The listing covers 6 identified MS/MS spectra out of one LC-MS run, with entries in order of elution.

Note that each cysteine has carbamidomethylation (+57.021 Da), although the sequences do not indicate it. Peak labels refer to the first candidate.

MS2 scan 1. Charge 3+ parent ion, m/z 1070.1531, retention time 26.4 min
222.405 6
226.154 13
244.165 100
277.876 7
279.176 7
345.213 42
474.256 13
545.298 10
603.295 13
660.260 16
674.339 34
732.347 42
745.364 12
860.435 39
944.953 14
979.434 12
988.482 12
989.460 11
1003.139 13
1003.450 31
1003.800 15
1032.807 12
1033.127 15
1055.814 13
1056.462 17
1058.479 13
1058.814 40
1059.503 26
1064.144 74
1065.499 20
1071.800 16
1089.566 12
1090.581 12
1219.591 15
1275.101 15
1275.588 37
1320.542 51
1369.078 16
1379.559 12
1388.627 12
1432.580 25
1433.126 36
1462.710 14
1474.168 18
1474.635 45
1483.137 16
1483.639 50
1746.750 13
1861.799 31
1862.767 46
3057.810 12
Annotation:
244.165 → y2 +PK
345.213 → y3 +T
474.256 → y4 +E
603.295 → y5 +E
732.347 → y6 +E
860.435 → y7 +K
1089.566 → y9 +TK
545.298 → y9++
674.339 → y11++ +EE
1462.710 → y12 +D
944.953 → y16++
988.482 → y17++ +S
1275.101 → y22++
660.260 → b6
1320.542 → b12
1746.750 → b16
1861.799 → b17 +D
1483.137 → b26++
226.154 → y2-H2O
1474.635 → b26-NH3++
1064.144 → prec-H2O+++
1483.639 → b26++ 13C
Suggested sequence: NSSQQDNSSRESPSLEDEETKKEEETPK
ID confidence: 90%
Backbone bonds with an ion: 12 of 27
Source protein: Remodeling and spacing factor 1 (RSF1, Q96T23)
Location: 216-243
Protein's organism: Homo sapiens
Measured neutral mass: 3207.437 Da
Order not fixed by the main ion series: N1-D6, N7-E11, P13-E16, T20-K21, P27-K28

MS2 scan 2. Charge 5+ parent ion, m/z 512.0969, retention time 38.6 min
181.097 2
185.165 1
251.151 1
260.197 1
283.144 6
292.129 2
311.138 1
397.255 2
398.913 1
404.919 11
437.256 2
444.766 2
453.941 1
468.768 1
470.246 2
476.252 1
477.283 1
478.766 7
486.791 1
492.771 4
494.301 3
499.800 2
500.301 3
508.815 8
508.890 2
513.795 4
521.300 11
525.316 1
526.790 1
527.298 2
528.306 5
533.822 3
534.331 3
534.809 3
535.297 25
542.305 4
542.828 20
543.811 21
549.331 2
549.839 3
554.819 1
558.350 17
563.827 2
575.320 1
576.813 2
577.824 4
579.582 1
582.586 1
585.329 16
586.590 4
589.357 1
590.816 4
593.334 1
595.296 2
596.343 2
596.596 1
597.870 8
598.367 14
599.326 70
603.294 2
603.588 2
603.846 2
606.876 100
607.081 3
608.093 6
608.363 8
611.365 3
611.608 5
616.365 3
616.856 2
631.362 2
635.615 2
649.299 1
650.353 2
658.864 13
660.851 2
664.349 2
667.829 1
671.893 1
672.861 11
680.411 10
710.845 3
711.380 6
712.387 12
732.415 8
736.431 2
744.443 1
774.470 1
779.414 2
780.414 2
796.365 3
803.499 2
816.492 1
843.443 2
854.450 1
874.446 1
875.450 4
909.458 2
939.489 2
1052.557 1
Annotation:
260.197 → y2 +LK
397.255 → y3 +H
803.499 → y6 +IHR
508.815 → y8++ +GR
558.350 → y9++ +V
606.876 → y10++ +P
404.919 → y10+++
680.411 → y11++ +F
453.941 → y11+++
744.443 → y12++ +Q
535.297 → b10++
599.326 → b11++ +Q
672.861 → b12++ +F
585.329 → b16+++
500.301 → y8-NH3++
549.839 → y9-NH3++
598.367 → y10-NH3++
671.893 → y11-NH3++
470.246 → b9-NH3++
1052.557 → b10-NH3
590.816 → b11-NH3++
664.349 → b12-NH3++
712.387 → b13-H2O++
251.151 → IH internal
Suggested sequence: (carb)-AVSRSQRAGLQFPVGRIHRHLK
ID confidence: 90%
Backbone bonds with an ion: 8 of 21
Measured neutral mass: 2555.448 Da
Order not fixed by the main ion series: A1-L10, G15-R16, I17-R19, L21-K22

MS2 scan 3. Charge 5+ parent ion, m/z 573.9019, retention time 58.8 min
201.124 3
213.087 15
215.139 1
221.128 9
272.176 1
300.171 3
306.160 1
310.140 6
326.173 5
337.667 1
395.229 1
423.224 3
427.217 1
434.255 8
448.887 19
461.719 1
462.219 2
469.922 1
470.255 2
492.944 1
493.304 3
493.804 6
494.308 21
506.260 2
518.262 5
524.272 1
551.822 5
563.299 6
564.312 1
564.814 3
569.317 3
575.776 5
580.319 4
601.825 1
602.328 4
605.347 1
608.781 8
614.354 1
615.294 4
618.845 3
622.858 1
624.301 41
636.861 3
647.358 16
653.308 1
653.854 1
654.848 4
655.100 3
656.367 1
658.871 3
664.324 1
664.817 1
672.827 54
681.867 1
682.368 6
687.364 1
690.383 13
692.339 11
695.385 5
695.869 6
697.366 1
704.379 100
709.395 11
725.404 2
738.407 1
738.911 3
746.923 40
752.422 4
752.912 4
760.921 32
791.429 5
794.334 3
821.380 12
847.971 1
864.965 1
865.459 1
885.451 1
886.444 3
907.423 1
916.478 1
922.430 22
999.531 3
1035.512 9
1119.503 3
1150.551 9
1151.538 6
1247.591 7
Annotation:
434.255 → y3 +MRK
563.299 → y4 +E
692.339 → y5 +E
821.380 → y6 +E
922.430 → y7 +T
461.719 → y7++
1035.512 → y8 +I
518.262 → y8++
1150.551 → y9 +D
575.776 → y9++
1247.591 → y10 +P
624.301 → y10++
672.827 → y11++ +P
448.887 → y11+++
569.317 → b9++
618.845 → b10++ +V
647.358 → b11++ +G
704.379 → b12++ +N
469.922 → b12+++
760.921 → b13++ +L
337.667 → y5-H2O++
615.294 → y10-H2O++
695.869 → b12-NH3++
221.128 → a2
213.087 → PD internal
215.139 → IT internal
310.140 → PPD internal
326.173 → PDI internal
423.224 → LPPD internal
427.217 → PDIT internal
524.272 → PPDIT internal
462.219 → y7++ 13C
470.255 → b12+++ 13C
Suggested sequence: TFTQRSRLFVGNLPPDITEEEMRK at M+1
ID confidence: 90%
Backbone bonds with an ion: 13 of 23
Source protein: Non-POU domain-containing octamer-binding protein (NONO, Q15233)
Location: 69-92
Protein's organism: Homo sapiens
Measured neutral mass: 2864.473 Da (M+1 peak)
Order not fixed by the main ion series: T1-F9, M22-K24

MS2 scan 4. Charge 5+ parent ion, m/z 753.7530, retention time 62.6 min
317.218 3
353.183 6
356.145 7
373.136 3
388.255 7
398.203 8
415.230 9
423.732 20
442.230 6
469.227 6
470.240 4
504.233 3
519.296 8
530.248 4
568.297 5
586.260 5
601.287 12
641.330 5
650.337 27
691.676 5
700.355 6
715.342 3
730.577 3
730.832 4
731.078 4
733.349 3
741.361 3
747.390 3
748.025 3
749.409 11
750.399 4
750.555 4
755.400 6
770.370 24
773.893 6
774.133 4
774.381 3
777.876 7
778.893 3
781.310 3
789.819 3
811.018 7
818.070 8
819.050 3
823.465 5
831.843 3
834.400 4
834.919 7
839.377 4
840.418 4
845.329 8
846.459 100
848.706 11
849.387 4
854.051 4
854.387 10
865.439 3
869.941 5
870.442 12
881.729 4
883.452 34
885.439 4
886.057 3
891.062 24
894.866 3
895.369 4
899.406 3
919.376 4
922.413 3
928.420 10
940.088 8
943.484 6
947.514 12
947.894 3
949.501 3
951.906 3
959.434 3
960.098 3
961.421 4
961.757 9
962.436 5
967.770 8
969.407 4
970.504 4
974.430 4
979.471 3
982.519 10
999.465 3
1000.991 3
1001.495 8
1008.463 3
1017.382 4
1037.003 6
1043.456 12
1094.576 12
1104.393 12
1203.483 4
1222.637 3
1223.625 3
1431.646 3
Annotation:
317.218 → y3 +AVK
388.255 → y4 +A
519.296 → y5 +M
650.337 → y6 +M
749.409 → y7 +V
846.459 → y8 +P
423.732 → y8++
947.514 → y9 +T
1094.576 → y10 +F
1222.637 → y11 +Q
840.418 → y15++
899.406 → y24+++
928.420 → y25+++ +S
415.230 → b4
641.330 → b6 +PE
770.370 → b7 +E
883.452 → b8 +L
442.230 → b8++
982.519 → b9 +V
1431.646 → b13
1043.456 → b19++
891.062 → b24+++
940.088 → b25+++ +F
398.203 → b4-NH3
865.439 → b8-H2O
356.145 → PEE internal
469.227 → PEEL internal
530.248 → PVMMA internal
568.297 → PEELV internal
601.287 → PVMMAA internal
Suggested sequence: KTGQPEELVSCSDCGRSGHPSCLQFTPVMMAAVK
ID confidence: 99%
Backbone bonds with an ion: 17 of 33
Source protein: Zinc finger protein ubi-d4 (DPF2, Q92785)
Location: 285-318
Protein's organism: Homo sapiens
Measured neutral mass: 3763.729 Da
Order not fixed by the main ion series: K1-Q4, P5-E6, C11-D13, C14-H19, P20-L23, A32-K34

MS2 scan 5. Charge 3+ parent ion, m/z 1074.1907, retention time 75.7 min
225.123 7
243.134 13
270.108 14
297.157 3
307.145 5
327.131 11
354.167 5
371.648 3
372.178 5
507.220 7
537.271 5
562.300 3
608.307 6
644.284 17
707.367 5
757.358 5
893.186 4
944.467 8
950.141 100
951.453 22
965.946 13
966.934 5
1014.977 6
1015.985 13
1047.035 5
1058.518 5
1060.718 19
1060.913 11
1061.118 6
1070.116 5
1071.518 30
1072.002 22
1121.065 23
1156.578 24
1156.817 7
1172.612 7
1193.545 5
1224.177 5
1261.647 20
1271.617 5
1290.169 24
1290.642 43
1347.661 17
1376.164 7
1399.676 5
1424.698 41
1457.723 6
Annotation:
307.145 → y2 +CK
507.220 → y4 +AE
644.284 → y5 +H
757.358 → y6 +I
1014.977 → y16++
1071.518 → y17++ +I
1121.065 → y18++ +V
1156.578 → y19++ +A
1261.647 → y21++ +PI
1290.169 → y22++ +G
1347.661 → y23++ +D
1376.164 → y24++ +G
1424.698 → y25++ +P
950.141 → y25+++
243.134 → b2 +EL
372.178 → b3 +E
225.123 → b2-H2O
354.167 → b3-H2O
270.108 → PGD internal
327.131 → PGDG internal
537.271 → PGDGPI internal
Suggested sequence: ELEPGDGPIAVIVCPTRELCQQIHAECK at M+1
ID confidence: 90%
Backbone bonds with an ion: 14 of 27
Source protein: ATP-dependent RNA helicase DDX42 (DDX42, Q86XP3)
Location: 320-347
Protein's organism: Homo sapiens
Measured neutral mass: 3219.550 Da (M+1 peak)
Order not fixed by the main ion series: E1-L2, P8-I9, V13-Q22, A25-E26, C27-K28

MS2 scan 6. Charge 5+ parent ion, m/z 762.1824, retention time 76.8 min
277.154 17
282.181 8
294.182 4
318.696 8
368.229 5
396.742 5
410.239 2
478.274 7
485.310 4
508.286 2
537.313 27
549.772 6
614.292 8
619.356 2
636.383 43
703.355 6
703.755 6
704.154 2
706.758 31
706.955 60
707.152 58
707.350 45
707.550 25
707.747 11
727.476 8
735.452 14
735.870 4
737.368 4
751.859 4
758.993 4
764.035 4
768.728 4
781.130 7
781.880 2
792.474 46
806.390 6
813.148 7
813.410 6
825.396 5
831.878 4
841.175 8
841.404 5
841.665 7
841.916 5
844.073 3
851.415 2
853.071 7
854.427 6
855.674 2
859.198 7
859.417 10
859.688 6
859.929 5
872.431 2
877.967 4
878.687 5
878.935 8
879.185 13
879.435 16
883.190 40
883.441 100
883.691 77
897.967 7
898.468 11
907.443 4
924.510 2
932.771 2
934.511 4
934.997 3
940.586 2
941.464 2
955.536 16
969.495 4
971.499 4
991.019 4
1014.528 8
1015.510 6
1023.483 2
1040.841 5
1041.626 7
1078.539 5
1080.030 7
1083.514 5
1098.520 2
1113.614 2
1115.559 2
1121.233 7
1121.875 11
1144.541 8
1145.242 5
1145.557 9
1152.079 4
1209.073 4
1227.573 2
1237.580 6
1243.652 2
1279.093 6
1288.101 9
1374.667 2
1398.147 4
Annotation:
537.313 → y4
636.383 → y5 +V
318.696 → y5++
735.452 → y6 +V
368.229 → y6++
792.474 → y7 +G
396.742 → y7++
955.536 → y8 +Y
478.274 → y8++
1113.614 → y10 +GT
877.967 → y15++
934.511 → y16++ +L
1014.528 → y17++ +C
1078.539 → y18++ +Q
1152.079 → y19++ +F
854.427 → y21+++ +EE
1040.841 → y26+++
1121.233 → y28+++ +LQ
706.758 → y30^5 +PA
277.154 → b2 +YL
1374.667 → b12
1083.514 → b18++
619.356 → y5-NH3
282.181 → LPA internal
410.239 → PALQ internal
706.955 → y30^5 13C
707.152 → y30^5 13C2
707.350 → y30^5 13C3
Suggested sequence: YLPALQGCRSVEEFQCLNRIEEGTYGVVYRAK at M+1
ID confidence: 90%
Backbone bonds with an ion: 17 of 31
Measured neutral mass: 3805.876 Da (M+1 peak)
Order not fixed by the main ion series: Y1-L2, P3-A4, L5-Q6, G7-V11, R19-E22, G23-T24, Y29-K32

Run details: The sample was sourced from Homo sapiens. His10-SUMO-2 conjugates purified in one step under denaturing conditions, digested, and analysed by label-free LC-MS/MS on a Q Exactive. The sample: strain: U2OS; treatment: untreated; time: 0 h; extract: His10-SUMO-2 conjugate purification (denaturing). The proteins were cleaved with trypsin. Which fragmentation method? HCD.